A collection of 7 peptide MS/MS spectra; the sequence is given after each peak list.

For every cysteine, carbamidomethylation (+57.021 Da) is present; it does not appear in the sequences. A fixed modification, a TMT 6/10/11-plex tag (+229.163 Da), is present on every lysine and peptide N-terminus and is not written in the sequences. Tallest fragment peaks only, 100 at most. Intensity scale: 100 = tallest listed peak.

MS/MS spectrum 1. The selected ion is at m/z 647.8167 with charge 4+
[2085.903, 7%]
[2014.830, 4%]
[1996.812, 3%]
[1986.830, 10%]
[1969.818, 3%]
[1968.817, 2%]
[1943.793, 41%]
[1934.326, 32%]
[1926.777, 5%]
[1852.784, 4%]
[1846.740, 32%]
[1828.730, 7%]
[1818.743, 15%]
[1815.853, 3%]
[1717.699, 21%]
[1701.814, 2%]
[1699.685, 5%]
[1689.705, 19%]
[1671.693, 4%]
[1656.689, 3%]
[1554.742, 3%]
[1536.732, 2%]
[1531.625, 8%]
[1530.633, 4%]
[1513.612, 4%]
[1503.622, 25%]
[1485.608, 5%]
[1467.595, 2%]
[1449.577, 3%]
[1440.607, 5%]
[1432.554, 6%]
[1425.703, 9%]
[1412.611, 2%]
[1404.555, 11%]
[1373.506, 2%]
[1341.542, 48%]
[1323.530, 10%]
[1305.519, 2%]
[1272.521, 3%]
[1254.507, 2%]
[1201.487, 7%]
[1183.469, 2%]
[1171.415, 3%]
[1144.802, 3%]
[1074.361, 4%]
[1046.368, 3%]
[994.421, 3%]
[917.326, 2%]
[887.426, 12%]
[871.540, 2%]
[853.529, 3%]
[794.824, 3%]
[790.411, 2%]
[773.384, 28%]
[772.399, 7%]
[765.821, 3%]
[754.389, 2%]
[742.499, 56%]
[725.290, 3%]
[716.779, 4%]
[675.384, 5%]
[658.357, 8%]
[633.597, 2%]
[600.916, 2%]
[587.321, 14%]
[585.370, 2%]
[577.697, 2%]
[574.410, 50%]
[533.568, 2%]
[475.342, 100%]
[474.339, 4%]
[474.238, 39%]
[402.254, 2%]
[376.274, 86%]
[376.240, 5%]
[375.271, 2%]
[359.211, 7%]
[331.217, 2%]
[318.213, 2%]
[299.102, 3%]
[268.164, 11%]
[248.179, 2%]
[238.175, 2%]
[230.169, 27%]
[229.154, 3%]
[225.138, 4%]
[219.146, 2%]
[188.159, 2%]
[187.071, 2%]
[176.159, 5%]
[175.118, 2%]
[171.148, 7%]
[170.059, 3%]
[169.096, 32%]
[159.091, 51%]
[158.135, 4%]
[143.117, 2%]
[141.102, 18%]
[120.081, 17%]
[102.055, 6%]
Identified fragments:
- 376.274: y1 +K
- 475.342: y2 +V
- 238.175: y2^2
- 574.410: y3 +V
- 742.499: y5 +PA
- 871.540: y6 +E
- 1554.742: y11
- 1701.814: y12 +F
- 1815.853: y13 +N
- 359.211: b1 +E
- 474.238: b2 +D
- 587.321: b3 +I
- 658.357: b4 +A
- 773.384: b5 +D
- 887.426: b6 +N
- 1201.487: b8 +FE(+37.95)
- 1272.521: b9 +A
- 1432.554: b10 +C
- 1531.625: b11 +V
- 1717.699: b12 +W
- 1846.740: b13 +E
- 1943.793: b14 +P
- 2014.830: b15 +A
- 853.529: y6-18
- 1536.732: y11-18
- 1183.469: b8-18
- 1254.507: b9-18
- 1513.612: b11-18
- 1699.685: b12-18
- 1828.730: b13-18
- 1926.777: b14-17
- 1996.812: b15-18
- 331.217: a1
- 1404.555: a10
- 1503.622: a11
- 1689.705: a12
- 1818.743: a13
- 1986.830: a15
- 141.102: int PA-28
- 169.096: int PA
- 187.071: int AD
- 268.164: int PAV
- 102.055: Imm-E
- 120.081: Imm-F
- 159.091: Imm-W
- 230.169: cleaved tag
Ranking:
1) EDIADNFEACVWEPAVVK + a calcium ion in place of two protons (+37.947 Da) (site open) - 0.90

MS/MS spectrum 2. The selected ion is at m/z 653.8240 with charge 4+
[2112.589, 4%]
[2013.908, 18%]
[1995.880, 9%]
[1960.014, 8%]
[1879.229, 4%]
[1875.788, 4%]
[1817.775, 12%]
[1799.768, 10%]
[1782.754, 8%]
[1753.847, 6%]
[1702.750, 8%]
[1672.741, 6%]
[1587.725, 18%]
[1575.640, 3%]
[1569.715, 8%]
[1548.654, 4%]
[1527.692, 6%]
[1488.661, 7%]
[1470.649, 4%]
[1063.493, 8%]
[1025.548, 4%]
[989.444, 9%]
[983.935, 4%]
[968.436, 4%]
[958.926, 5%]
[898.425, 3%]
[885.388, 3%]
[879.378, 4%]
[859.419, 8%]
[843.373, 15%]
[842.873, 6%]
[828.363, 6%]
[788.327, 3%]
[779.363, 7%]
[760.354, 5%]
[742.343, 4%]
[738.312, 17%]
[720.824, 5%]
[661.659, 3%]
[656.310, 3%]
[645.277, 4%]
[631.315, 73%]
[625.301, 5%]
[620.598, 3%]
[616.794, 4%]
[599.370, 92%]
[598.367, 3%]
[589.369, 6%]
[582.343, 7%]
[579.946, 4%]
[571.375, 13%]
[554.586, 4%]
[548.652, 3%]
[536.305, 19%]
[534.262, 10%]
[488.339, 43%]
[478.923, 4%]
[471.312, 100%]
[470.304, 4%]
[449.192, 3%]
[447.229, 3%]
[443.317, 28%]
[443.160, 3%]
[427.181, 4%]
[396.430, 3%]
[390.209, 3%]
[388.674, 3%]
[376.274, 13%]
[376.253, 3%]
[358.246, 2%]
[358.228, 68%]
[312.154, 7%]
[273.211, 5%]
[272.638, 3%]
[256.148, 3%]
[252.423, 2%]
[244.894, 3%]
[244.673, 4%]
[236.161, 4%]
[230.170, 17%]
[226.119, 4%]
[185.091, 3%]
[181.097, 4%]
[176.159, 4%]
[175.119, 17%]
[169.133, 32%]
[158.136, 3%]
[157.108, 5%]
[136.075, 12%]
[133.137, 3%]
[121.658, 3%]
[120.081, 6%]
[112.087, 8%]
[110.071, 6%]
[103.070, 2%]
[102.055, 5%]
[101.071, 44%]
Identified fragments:
- 175.119: y1 +R
- 390.209: y3 +SQ
- 447.229: y4 +G
- 534.262: y5 +S
- 631.315: y6 +P
- 760.354: y7 +E
- 859.419: y8 +V
- 1488.661: y13
- 1587.725: y14 +V
- 1702.750: y15 +D
- 1817.775: y16 +D
- 958.926: y17^2 +V
- 2013.908: y18 +P
- 358.228: b2 +AG
- 471.312: b3 +L
- 599.370: b4 +Q
- 1025.548: b8
- 1753.847: b14
- 157.108: y1-18
- 742.343: y7-18
- 1470.649: y13-18
- 1569.715: y14-18
- 842.873: y15-18^2
- 843.373: y15-17^2
- 1799.768: y16-18
- 1995.880: y18-18
- 582.343: b4-17
- 273.211: a1
- 443.317: a3
- 571.375: a4
- 185.091: int PS
- 226.119: int QP
- 312.154: int PVD
- 427.181: int PVDD
- 101.071: Imm-Q
- 102.055: Imm-E
- 112.087: Imm-R-17
- 136.075: Imm-Y
- 230.170: cleaved tag
Ranking:
1) AGLQPVDDVSIVYEVEPSGSQR, carrying a calcium ion in place of two protons (+37.947 Da) at an undetermined site - 0.90

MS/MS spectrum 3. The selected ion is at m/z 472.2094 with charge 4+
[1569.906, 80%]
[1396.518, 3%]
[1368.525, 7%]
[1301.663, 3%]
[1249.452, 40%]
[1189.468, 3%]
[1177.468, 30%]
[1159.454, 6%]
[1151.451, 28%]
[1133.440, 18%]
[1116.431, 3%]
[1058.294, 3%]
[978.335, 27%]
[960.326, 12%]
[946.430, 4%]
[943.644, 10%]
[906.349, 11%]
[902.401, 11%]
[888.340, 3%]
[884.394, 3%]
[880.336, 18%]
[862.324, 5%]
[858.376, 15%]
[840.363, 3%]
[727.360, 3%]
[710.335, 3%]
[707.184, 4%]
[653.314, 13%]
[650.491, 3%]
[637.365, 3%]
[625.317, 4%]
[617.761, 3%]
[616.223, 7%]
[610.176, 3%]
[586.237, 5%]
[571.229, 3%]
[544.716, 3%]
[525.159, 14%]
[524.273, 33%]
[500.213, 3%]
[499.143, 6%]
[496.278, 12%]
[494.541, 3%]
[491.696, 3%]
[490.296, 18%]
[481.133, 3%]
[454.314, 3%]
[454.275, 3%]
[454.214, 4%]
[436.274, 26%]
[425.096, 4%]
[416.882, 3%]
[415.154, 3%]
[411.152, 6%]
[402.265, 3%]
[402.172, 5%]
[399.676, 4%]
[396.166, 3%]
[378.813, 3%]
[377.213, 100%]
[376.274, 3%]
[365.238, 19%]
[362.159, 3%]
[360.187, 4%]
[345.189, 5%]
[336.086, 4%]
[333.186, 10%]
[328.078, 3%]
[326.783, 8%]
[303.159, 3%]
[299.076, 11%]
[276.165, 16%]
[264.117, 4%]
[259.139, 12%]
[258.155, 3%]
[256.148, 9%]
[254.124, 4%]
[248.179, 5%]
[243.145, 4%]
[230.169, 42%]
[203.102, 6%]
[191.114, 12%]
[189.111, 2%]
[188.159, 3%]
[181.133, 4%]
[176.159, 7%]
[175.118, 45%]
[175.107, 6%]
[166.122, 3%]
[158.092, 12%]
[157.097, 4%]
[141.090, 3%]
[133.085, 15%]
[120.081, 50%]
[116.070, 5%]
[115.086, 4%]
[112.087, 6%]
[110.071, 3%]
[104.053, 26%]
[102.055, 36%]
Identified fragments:
- 175.118: y1 +R
- 276.165: y2 +T
- 377.213: y3 +T
- 189.111: y3^2
- 490.296: y4 +I
- 637.365: y5 +F
- 524.273: b2 +YM
- 653.314: b3 +E
- 710.335: b4 +G
- 978.335: b6 +D(+37.95)D
- 1249.452: b9 +VGD
- 1396.518: b10 +F
- 158.092: y1-17
- 258.155: y2-18
- 259.139: y2-17
- 360.187: y3-17
- 1159.454: y10-17
- 960.326: b6-18
- 365.238: a1
- 496.278: a2
- 625.317: a3
- 1368.525: a10
- 157.097: int VG
- 175.107: int TT-28
- 203.102: int TT
- 425.096: int GD(+37.95)DV
- 102.055: Imm-E
- 104.053: Imm-M
- 112.087: Imm-R-17
- 120.081: Imm-F
- 230.169: cleaved tag
Ranking:
1) YMEGDDVGDFITTR with a calcium ion in place of two protons (+37.947 Da) (unlocalised) - 0.90

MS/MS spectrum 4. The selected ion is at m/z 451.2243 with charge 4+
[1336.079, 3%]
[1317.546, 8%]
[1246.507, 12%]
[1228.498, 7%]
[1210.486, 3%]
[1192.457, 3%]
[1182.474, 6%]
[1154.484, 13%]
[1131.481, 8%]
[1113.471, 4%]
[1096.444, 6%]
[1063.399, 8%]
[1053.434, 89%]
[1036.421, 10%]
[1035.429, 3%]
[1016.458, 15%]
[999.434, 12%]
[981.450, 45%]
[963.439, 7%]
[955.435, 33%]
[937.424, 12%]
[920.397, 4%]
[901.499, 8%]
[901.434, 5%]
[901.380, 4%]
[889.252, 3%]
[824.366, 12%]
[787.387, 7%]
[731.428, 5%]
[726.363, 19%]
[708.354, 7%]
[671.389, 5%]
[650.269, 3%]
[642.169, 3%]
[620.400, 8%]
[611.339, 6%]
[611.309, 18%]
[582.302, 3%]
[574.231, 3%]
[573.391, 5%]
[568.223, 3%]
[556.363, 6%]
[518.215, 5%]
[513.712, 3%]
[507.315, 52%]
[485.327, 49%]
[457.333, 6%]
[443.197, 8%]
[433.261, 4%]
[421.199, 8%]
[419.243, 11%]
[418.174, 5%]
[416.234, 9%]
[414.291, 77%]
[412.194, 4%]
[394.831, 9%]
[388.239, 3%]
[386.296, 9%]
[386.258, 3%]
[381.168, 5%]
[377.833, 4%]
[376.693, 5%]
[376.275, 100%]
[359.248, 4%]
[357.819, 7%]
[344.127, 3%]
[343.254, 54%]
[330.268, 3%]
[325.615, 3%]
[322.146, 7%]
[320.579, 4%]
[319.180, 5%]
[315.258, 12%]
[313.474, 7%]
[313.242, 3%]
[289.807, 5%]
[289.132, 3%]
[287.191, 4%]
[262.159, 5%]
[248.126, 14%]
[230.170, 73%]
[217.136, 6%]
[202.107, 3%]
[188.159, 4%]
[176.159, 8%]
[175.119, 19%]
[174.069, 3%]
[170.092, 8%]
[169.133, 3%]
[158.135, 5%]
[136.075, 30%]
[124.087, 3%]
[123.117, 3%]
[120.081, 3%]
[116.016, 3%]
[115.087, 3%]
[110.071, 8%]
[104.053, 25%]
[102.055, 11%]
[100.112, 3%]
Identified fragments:
- 376.275: y1 +K
- 507.315: y2 +M
- 620.400: y3 +L
- 1016.458: y6 +ND(+37.95)E
- 1131.481: y7 +D
- 1246.507: y8 +D
- 1317.546: y9 +A
- 343.254: b1 +L
- 414.291: b2 +A
- 485.327: b3 +A
- 556.363: b4 +A
- 671.389: b5 +D
- 1053.434: b8 +DND(+37.95)
- 1182.474: b9 +E
- 359.248: y1-17
- 731.428: y4-18
- 443.197: y5-17^2
- 999.434: y6-17
- 1113.471: y7-18
- 1228.498: y8-18
- 650.269: y9-18^2
- 1035.429: b8-18
- 315.258: a1
- 386.296: a2
- 457.333: a3
- 1154.484: a9
- 901.434: precursor^2
- 102.055: Imm-E
- 104.053: Imm-M
- 230.170: cleaved tag
Ranking:
1) LAAADDNDELMK + a calcium ion in place of two protons (+37.947 Da) (site open) - 0.90

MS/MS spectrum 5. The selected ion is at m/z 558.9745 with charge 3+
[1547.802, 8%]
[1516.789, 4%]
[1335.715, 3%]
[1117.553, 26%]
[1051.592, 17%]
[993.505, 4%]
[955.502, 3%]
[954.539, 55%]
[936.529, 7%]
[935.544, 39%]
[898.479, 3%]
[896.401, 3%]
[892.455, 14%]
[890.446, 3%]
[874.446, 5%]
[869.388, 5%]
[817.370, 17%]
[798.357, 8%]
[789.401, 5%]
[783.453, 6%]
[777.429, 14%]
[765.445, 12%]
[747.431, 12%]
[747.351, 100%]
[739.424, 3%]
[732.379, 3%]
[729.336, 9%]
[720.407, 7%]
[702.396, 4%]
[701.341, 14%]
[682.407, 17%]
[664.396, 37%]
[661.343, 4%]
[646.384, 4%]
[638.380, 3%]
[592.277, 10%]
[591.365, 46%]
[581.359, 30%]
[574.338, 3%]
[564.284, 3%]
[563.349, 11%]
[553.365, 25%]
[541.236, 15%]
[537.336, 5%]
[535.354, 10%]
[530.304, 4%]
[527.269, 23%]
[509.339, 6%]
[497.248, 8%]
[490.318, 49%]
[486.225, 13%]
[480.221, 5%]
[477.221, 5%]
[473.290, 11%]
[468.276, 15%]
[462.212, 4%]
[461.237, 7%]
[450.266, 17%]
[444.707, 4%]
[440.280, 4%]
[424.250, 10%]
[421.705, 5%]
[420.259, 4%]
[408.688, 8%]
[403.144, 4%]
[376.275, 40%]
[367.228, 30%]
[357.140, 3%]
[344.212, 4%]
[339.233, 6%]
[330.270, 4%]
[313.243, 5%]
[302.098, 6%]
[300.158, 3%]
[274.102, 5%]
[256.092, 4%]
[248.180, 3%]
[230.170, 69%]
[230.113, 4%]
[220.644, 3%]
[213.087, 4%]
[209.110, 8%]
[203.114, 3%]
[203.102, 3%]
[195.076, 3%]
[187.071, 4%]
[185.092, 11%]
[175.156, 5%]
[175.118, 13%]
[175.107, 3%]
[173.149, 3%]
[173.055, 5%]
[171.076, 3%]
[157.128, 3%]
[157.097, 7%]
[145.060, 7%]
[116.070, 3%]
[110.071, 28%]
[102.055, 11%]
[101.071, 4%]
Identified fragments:
- 376.275: y1 +K
- 490.318: y2 +N
- 591.365: y3 +T
- 720.407: y4 +E
- 777.429: y5 +G
- 892.455: y6 +N(+0.98)
- 993.505: y7 +T
- 367.228: b1 +H
- 468.276: b2 +T
- 581.359: b3 +L
- 682.407: b4 +T
- 783.453: b5 +T
- 898.479: b6 +N(+0.98)
- 955.502: b7 +G
- 473.290: y2-17
- 574.338: y3-17
- 702.396: y4-18
- 874.446: y6-18
- 450.266: b2-18
- 563.349: b3-18
- 664.396: b4-18
- 765.445: b5-18
- 339.233: a1
- 440.280: a2
- 553.365: a3
- 256.092: int TN(+0.98)G-18
- 274.102: int TN(+0.98)G
- 302.098: int N(+0.98)GE
- 403.144: int TN(+0.98)GE
- 102.055: Imm-E
- 110.071: Imm-H
- 230.170: cleaved tag
Ranking:
1) HTLTTN(+0.98)GETNK - 0.99
Chemical formula: C65[13C]8H121N17[15N]2O25; Bonds covered: 10 of 10; Stretches of unproven order: none

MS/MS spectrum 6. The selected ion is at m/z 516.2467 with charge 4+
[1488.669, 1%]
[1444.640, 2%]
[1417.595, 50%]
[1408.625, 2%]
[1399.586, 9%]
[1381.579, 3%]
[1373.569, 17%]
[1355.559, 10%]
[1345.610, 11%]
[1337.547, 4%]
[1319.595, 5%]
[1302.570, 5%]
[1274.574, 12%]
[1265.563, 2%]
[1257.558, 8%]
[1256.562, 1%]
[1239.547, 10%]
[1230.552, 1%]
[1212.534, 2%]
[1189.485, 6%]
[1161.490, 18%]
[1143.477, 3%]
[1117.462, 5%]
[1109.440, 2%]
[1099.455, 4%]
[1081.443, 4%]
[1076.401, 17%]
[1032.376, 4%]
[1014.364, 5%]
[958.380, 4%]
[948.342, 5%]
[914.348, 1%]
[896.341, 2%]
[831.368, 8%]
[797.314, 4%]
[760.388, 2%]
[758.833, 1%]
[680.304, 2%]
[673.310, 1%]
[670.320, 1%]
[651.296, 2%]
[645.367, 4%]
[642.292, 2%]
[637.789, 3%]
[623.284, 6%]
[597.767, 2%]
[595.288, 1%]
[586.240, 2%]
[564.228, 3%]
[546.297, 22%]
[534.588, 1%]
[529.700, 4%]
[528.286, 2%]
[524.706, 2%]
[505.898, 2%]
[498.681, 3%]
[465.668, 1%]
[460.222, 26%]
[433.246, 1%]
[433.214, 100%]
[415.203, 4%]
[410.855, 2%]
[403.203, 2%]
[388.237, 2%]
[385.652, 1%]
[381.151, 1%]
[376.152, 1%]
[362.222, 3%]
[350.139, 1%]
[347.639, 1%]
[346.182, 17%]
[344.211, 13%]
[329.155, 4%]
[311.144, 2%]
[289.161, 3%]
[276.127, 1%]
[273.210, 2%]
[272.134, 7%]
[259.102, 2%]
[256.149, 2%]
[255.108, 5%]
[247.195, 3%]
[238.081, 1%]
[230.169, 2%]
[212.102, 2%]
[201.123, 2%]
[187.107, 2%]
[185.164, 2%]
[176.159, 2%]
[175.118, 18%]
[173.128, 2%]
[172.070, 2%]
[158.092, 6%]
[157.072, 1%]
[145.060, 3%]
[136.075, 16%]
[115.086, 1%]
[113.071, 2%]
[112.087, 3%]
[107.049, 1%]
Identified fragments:
- 175.118: y1 +R
- 289.161: y2 +N
- 346.182: y3 +G
- 433.214: y4 +S
- 546.297: y5 +I
- 645.367: y6 +V
- 760.388: y7 +D
- 460.222: b2 +DD
- 623.284: b3 +Y
- 948.342: b6 +TAD(+37.96)
- 1076.401: b7 +Q
- 1189.485: b8 +L
- 1302.570: b9 +I
- 1417.595: b10 +D
- 158.092: y1-17
- 272.134: y2-17
- 329.155: y3-17
- 415.203: y4-18
- 528.286: y5-18
- 1399.586: b10-18
- 595.288: a3
- 1161.490: a8
- 1274.574: a9
- 145.060: int SG
- 172.070: int GN
- 173.128: int IS-28
- 201.123: int IS
- 259.102: int SGN
- 112.087: Imm-R-17
- 136.075: Imm-Y
- 230.169: cleaved tag
Ranking:
1) DDYTADQLIDVISGNR with a potassium ion in place of a proton (+37.956 Da); the site is not settled - 0.90

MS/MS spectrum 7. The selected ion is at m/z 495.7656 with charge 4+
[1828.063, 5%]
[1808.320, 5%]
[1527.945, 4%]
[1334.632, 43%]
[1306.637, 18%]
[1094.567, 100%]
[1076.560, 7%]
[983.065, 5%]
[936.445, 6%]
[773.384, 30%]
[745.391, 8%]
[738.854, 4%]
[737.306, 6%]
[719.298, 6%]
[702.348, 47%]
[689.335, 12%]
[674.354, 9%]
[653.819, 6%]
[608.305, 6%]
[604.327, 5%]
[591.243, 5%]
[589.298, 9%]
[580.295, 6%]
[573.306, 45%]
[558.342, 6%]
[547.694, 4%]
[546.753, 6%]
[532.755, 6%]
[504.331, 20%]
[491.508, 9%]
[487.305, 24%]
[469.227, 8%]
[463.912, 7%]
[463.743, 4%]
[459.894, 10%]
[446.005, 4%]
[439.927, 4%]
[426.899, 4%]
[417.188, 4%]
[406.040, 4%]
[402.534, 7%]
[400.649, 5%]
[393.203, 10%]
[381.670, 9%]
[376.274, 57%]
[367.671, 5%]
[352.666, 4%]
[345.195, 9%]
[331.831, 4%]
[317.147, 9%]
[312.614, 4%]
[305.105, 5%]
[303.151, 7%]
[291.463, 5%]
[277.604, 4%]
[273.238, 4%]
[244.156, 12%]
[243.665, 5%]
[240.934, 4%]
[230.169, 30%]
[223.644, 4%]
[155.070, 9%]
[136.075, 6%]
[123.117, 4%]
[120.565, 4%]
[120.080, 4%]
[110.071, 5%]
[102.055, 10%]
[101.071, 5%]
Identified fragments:
- 376.274: y1 +K
- 504.331: y2 +Q
- 463.743: y6^2
- 1094.567: y8 +PA
- 604.327: y9^2 +L
- 345.195: b1 +D
- 573.306: b3 +LD
- 702.348: b4 +E
- 773.384: b5 +A
- 1334.632: b10
- 487.305: y2-17
- 244.156: y2-17^2
- 558.342: y3-17
- 1076.560: y8-18
- 674.354: a4
- 745.391: a5
- 1306.637: a10
- 491.508: precursor-17^4
- 101.071: Imm-Q
- 102.055: Imm-E
- 230.169: cleaved tag
Ranking:
1) DLDEALPALEAAQK plus a potassium ion in place of a proton (+37.956 Da), site not determined - 0.90

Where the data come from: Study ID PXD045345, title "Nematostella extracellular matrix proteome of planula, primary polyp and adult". The analysed material came from Nematostella vectensis. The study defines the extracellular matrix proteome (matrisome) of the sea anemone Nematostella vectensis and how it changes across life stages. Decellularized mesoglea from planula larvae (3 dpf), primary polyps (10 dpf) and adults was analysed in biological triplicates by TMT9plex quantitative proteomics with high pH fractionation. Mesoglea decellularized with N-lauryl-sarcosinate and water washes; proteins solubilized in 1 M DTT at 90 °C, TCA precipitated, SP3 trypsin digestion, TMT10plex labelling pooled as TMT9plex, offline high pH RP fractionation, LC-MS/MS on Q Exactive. Protease for the digest: trypsin. Instrument of acquisition: Q Exactive.